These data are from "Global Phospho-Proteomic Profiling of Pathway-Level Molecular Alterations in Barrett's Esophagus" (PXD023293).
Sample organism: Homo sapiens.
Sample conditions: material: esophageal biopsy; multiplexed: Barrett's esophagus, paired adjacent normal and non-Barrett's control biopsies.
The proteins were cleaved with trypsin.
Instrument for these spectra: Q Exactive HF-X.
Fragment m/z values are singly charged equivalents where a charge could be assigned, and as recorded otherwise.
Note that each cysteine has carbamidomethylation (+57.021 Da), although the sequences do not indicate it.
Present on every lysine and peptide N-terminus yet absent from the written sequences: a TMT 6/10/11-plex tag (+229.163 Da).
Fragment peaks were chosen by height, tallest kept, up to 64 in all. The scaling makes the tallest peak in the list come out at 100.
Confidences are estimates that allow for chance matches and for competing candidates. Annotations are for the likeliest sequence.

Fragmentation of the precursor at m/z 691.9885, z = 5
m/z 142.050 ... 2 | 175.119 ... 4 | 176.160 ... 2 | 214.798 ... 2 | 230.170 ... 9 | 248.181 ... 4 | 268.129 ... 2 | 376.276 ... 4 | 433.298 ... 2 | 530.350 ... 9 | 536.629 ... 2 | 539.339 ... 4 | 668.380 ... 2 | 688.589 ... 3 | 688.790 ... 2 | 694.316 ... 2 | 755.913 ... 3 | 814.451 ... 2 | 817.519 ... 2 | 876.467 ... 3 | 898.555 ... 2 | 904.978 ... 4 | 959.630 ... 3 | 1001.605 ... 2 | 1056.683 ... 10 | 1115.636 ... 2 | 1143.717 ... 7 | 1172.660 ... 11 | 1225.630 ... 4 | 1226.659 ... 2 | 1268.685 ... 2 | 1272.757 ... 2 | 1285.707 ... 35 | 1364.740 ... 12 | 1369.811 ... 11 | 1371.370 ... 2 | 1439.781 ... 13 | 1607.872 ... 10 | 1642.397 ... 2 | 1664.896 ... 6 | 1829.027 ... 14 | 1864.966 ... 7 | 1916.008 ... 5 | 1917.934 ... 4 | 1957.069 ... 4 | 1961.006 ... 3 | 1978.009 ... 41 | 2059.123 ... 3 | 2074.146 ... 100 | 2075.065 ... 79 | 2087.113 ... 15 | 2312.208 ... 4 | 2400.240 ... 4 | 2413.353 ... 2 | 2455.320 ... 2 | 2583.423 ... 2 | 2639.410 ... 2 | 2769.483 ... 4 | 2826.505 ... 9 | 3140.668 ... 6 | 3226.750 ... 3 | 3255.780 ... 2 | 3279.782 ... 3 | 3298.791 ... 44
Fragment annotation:
whole tag	230.17
y(1)	376.28
precursor-17^5	688.59
precursor-17^5 13C	688.79
y(10)^2	814.45
b(3)	817.52
y(4)	959.63
b(5)	1001.61
y(5)	1056.68
y(6)	1143.72
y(7)	1272.76
y(8)	1369.81
b(10)	1829.03
a(12)	2059.12
b(12)	2087.11
b(15)	2400.24
y(15)	2455.32
y(17)	2639.41
Proposed peptide: EKTPSPKEEDEEPESPPEKK
Posterior probability: 0.90
Formula: C138[13C]20H256N29[15N]5O50
Mass error: +0.1 ppm
Intensity explained: 17%
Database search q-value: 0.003
Protein match: Nuclear ubiquitous casein and cyclin-dependent kinase substrate 1 (NUCKS1, Q9H1E3)
Precursor neutral mass: 3454.906 Da
Residues whose order the peaks leave open: E1-T3, P4-S5, P6-D10, P17-K19